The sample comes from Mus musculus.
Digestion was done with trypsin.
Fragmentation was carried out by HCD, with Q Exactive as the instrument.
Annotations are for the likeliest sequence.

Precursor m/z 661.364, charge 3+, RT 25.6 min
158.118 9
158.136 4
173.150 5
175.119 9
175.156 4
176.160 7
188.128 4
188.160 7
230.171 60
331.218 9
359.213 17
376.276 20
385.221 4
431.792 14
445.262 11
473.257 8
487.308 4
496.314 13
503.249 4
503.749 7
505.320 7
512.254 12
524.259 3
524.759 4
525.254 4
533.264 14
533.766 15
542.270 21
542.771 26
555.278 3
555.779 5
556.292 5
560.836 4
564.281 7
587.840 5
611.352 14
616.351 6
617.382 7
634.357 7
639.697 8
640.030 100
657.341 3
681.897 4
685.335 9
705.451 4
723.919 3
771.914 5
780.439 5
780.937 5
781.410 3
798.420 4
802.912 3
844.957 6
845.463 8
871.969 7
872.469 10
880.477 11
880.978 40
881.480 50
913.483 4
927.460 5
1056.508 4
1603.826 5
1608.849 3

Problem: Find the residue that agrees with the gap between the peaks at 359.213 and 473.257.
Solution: The gap equals 114.044 and corresponds to asparagine (N), which has a residue mass of 114.043.

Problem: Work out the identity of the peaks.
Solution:
y1 +K(tmt): 376.276
y2 +E: 505.320
y3²⁺ +K(tmt): 431.792
y4²⁺ +E: 496.314
y5²⁺ +E: 560.836
y6²⁺ +L: 617.382
y7²⁺ +E: 681.897
b1 +(tmt)-E: 359.213
b2 +N: 473.257
y2-H2O: 487.308
b3-CH4SO: 556.292
b4-CH4SO: 685.335
b5-CH4SO: 798.420
b6-CH4SO: 927.460
b7-CH4SO: 1056.508
a1: 331.218
a2: 445.262
precursor-CH4SO³⁺: 640.030
intact tag: 230.171

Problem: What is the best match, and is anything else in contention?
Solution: (tmt)-ENM(ox)ELEEK(tmt)EK(tmt), secure

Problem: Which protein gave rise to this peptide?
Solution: SWI/SNF-related matrix-associated actin-dependent regulator of chromatin subfamily A member 5 (Smarca5, Q91ZW3), residues 1010 to 1019.

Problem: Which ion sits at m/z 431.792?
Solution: Peak at m/z 431.792, assigned y3²⁺: the last 3 residues (KEK), charge 2+.

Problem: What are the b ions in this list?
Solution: b1 and b2.